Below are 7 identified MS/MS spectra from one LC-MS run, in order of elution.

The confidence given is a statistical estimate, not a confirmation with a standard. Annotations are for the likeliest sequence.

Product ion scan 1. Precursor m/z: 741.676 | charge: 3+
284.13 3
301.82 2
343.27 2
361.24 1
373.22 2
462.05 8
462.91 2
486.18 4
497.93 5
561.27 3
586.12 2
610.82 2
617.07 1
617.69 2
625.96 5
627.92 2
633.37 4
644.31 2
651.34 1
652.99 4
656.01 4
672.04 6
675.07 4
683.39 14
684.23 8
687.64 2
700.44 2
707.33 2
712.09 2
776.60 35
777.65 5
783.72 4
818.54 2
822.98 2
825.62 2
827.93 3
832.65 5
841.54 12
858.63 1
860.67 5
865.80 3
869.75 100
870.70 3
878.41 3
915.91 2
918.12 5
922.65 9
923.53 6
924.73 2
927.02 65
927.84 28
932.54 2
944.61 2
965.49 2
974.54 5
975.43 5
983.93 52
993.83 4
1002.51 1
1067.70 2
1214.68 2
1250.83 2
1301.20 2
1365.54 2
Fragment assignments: 869.75 -> y17^2+, 927.02 -> y18^2+, 983.93 -> y19^2+, 776.60 -> y15^2+, 683.39 -> y13^2+, 922.65 -> y9, 923.53 -> y9 isotope, 625.96 -> y12^2+, 975.43 -> y10-H2O, 974.54 -> y19-H2O^2+, 486.18 -> b5, 633.37 -> y6-H2O, 373.22 -> y3-NH3
Peptide call: AGELDGESVDEQAPSSSSSSKR 99%
Calculated mass: 2221.9935 Da; Bonds covered: 7 of 21

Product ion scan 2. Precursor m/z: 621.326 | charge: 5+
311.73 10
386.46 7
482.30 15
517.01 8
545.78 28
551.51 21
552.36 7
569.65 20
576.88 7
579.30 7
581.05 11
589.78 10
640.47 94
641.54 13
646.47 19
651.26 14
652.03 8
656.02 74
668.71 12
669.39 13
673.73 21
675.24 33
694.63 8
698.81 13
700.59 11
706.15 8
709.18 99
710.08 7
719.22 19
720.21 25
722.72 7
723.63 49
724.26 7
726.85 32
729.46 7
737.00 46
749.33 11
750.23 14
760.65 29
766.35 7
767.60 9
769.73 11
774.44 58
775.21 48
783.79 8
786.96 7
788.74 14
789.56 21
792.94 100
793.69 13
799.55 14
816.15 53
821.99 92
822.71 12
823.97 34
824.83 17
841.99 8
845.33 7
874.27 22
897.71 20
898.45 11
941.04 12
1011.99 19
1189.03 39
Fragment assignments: 709.18 -> y12^2+, 640.47 -> b6, 821.99 -> y22^3+, 774.44 -> y13^2+, 737.00 -> y19^3+, 823.97 -> y14^2+, 760.65 -> y20^3+, 551.51 -> b5-H2O, 789.56 -> y21^3+, 897.71 -> y15^2+, 1011.99 -> y17^2+, 482.30 -> b4, 698.81 -> b20^3+ or y18^3+, 641.54 -> b6 isotope, 589.78 -> b12^2+
Peptide call: RVIISAPSADAPMFVMGVNHEKYNNTLK 90%
Calculated mass: 3101.5790 Da; Bonds covered: 11 of 27

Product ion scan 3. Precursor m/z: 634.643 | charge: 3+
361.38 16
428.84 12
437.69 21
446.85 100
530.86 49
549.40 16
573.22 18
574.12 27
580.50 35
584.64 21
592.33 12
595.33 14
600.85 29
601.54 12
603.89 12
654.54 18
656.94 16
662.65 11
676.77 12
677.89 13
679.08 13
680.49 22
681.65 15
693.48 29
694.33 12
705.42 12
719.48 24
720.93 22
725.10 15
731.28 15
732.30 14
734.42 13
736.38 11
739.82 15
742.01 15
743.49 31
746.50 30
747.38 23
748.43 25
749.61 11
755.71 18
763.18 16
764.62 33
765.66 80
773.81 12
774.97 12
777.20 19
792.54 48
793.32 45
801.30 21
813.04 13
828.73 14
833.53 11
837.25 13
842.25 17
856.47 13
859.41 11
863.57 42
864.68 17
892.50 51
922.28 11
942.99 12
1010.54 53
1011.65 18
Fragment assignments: 446.85 -> y8^2+, 1010.54 -> b11, 892.50 -> y8, 530.86 -> y10^2+, 580.50 -> y11^2+, 764.62 -> y15^2+, 743.49 -> b8, 680.49 -> y6, 720.93 -> b15^2+, 1011.65 -> b11 isotope, 549.40 -> y5, 361.38 -> y3
Peptide call: GFIGPGVDVPAPDMSTGER 90%
Calculated mass: 1900.8989 Da; Bonds covered: 8 of 18

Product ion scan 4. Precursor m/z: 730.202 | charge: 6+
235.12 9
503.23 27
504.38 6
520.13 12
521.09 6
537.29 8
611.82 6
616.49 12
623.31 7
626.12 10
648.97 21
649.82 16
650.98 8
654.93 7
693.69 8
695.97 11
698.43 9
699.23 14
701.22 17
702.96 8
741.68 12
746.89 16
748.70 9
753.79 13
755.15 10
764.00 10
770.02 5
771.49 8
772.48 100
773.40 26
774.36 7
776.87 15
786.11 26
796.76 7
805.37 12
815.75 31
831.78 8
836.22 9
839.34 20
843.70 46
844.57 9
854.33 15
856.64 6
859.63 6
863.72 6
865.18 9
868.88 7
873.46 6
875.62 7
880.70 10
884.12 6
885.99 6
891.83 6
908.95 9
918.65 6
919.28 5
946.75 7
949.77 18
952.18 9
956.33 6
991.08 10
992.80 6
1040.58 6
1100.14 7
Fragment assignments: 772.48 -> b7, 503.23 -> y4, 773.40 -> b7 isotope, 786.11 -> y20^3+, 616.49 -> y5, 520.13 -> y9^2+, 771.49 -> b13^2+, 918.65 -> y16^2+, 504.38 -> y4 isotope
Peptide call: LATEKNDPHLC(+57.02)DFIETHYLNEQVEAIKELGDHITNLR 90%
Calculated mass: 4375.1543 Da; Bonds covered: 7 of 36

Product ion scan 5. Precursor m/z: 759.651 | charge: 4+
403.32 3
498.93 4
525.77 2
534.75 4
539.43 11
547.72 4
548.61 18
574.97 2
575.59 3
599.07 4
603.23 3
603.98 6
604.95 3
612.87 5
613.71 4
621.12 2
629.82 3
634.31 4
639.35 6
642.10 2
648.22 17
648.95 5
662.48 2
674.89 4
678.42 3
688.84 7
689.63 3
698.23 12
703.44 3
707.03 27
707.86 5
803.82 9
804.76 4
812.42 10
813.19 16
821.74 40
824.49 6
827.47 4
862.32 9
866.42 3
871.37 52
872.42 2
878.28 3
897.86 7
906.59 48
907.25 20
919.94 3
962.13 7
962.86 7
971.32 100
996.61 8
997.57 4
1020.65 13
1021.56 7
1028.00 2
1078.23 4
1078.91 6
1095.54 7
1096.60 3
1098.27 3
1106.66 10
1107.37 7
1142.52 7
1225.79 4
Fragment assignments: 971.32 -> y17^2+, 871.37 -> y15^2+, 906.59 -> y16^2+, 821.74 -> y14^2+, 707.03 -> y12^2+, 548.61 -> b11^2+, 1020.65 -> y18^2+, 698.23 -> b14^2+, 539.43 -> b11-H2O^2+, 812.42 -> b16^2+ or y14-H2O^2+, 1106.66 -> y20^2+, 862.32 -> y15-H2O^2+ or y15-NH3^2+, 803.82 -> b16-H2O^2+ or b16-NH3^2+, 996.61 -> b10 or y8-H2O, 1095.54 -> b11, 824.49 -> b8, 1078.23 -> y19^2+, 1096.60 -> b11 isotope
Peptide call: AHITLGC(+57.02)AGDVEAVQTGIDLLEIVRQEK 90%
Calculated mass: 3034.5757 Da; Bonds covered: 8 of 27

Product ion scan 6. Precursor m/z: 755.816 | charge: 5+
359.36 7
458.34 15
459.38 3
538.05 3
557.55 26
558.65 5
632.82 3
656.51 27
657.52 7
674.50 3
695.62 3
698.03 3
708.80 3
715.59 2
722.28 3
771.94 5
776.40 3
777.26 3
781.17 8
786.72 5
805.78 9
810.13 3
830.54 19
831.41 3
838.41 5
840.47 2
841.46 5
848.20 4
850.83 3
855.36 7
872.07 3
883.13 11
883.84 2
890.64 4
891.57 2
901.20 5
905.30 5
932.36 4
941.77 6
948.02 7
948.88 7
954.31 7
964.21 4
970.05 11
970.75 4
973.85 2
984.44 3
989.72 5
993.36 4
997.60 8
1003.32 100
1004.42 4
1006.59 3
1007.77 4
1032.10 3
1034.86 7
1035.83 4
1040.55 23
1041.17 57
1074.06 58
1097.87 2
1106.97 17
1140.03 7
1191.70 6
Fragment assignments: 1003.32 -> b27^3+, 1074.06 -> b29^3+, 656.51 -> y6, 557.55 -> y5, 1106.97 -> b30^3+, 458.34 -> y4, 970.05 -> b26^3+, 359.36 -> y3, 657.52 -> y6 isotope, 1191.70 -> b21^2+, 558.65 -> y5 isotope, 459.38 -> y4 isotope
Peptide call: GTFAALSELHC(+57.02)DKLHVDPENFKLLGNVLVVVLAR 90%
Calculated mass: 3774.0291 Da; Bonds covered: 7 of 33

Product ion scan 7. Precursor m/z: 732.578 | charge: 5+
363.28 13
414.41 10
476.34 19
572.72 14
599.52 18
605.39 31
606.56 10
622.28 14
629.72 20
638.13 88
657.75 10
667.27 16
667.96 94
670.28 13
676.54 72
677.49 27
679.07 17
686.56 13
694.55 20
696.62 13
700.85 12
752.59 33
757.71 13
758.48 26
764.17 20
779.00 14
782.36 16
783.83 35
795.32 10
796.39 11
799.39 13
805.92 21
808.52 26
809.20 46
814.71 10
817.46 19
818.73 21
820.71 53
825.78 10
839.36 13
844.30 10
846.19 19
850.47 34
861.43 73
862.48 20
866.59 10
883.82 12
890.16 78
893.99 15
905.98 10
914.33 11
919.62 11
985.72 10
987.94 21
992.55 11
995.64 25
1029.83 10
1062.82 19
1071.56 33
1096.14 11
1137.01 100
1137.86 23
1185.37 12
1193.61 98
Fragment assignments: 1137.01 -> b20^2+, 1193.61 -> b21^2+, 638.13 -> y12^2+, 890.16 -> b24^3+, 861.43 -> y8, 676.54 -> y6, 605.39 -> y5, 677.49 -> y6 isotope, 694.55 -> y13^2+, 862.48 -> y8 isotope, 476.34 -> y4, 679.07 -> b12^2+, 893.99 -> b16^2+, 363.28 -> y3, 992.55 -> y9, 606.56 -> y5 isotope
Peptide call: MLAEDELRDAVLLVFANKQDLPNAMNAAEITDK 90%
Calculated mass: 3657.8382 Da; Bonds covered: 10 of 32

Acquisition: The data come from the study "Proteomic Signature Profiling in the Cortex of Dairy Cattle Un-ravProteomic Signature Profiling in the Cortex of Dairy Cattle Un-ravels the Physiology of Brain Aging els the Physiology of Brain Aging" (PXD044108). The sample material stems from Bos taurus. Conditions of this sample: material: brain cortex; health: healthy; treatment: adult (7-12 years). The sample was digested using trypsin. Instrument: LTQ Orbitrap, CID. The fragment scans are low resolution (about ±0.5 m/z).